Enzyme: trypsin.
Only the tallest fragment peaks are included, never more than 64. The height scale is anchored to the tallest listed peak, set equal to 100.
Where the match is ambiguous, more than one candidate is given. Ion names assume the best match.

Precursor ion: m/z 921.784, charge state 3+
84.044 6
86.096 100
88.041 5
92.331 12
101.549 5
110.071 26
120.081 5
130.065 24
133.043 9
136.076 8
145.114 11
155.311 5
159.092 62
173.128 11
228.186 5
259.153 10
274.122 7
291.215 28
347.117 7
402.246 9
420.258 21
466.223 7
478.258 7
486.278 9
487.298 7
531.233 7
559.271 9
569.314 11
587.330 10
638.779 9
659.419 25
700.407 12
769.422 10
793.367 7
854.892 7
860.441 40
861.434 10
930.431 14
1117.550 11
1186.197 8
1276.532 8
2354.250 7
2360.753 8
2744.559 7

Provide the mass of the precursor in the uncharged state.
That works out to 2762.330 Da: (m/z − 1.00728) × 3.

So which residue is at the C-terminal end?
Lysine, i.e. K.

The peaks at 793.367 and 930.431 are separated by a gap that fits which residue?
The match is histidine (H): gap 137.064, residue mass 137.059.

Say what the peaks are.
291.215: y1 +K(itraq4)
420.258: y2 +E
793.367: y5 +EED
930.431: y6 +H
531.233: y7 2+ +M
638.779: y10 2+ +SGA
259.153: b1 +(itraq4)-N
486.278: b3 +LN
587.330: b4 +T
700.407: b5 +L
860.441: b6 +C(cam)
1117.550: b8 +WA
402.246: y2-H2O
569.314: b4-H2O
274.122: internal LC(cam)
347.117: internal C(cam)W
84.044: E-H2O immonium
86.096: L/I immonium
110.071: H immonium
133.043: C(cam) immonium
159.092: W immonium

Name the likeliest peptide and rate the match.
* (itraq4)-NLNTLC(cam)WAIGSISGAMHEEDEK(itraq4): confident, 99%